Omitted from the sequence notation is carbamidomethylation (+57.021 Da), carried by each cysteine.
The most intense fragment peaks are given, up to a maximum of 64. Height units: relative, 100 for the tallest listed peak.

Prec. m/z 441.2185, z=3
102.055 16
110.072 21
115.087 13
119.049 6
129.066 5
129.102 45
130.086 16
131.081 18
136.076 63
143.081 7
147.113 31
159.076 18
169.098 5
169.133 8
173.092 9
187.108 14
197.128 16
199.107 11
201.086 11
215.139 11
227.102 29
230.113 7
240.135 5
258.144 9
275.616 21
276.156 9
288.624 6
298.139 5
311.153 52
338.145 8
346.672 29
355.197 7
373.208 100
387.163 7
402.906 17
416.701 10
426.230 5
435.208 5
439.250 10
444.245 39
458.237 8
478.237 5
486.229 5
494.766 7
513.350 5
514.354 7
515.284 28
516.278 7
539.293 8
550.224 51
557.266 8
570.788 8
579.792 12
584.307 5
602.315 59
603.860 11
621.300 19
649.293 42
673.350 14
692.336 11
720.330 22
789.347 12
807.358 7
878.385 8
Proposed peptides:
- YDRDVASAAPEK (0.99)
Modifications: none; Elemental formula: C56H88N16O21; Theoretical neutral mass: 1320.6310 Da; Error: +2.0 ppm; Backbone bonds with an ion: 9 of 11; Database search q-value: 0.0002; Protein match: Polymerase delta-interacting protein 2 (POLDIP2, Q9Y2S7); Organism: Homo sapiens; Precursor neutral mass: 1320.634 Da; Termini: one end was not made by the enzyme; Order not fixed by the main ion series: D2-D4
Peak identities: 373.21 (y3), 136.08 (Y immonium), 602.32 (y6), 550.22 (b4), 129.10 (y1-H2O), 649.29 (b5), 444.25 (y4), 147.11 (y1), 227.10 (int(PE)), 515.28 (y5), 720.33 (b6), 275.62 (b4²⁺), 621.30 (a5), 159.08 (int(AS)), 131.08 (int(AS-CO)), 130.09 (y1-NH3), 102.06 (E immonium), 673.35 (y7), 187.11 (y3²⁺), 115.09 (int(AA-CO)), 579.79 (y11²⁺), 789.35 (b7-H2O), 199.11 (int(PE-CO)), 692.34 (a6), 276.16 (y2), 258.14 (y5²⁺), 570.79 (y11-H2O²⁺), 807.36 (b7), 387.16 (int(DRD)), 230.11 (int(ASA)), 355.20 (y3-H2O), 143.08 (int(AA)), 298.14 (int(APE)), 426.23 (y4-H2O), 240.14 (int(AAP)), 584.31 (y6-H2O), 486.23 (int(DRDV)), 169.10 (int(AP))

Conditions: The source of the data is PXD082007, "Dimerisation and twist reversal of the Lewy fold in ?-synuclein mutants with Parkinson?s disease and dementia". Organism: Homo sapiens. Conditions of this sample: material: brain; extract: sarkosyl-insoluble fraction; method: label-free LC-MS/MS, Q Exactive Plus. The protein sample was treated with trypsin for digestion. Fragmented by HCD.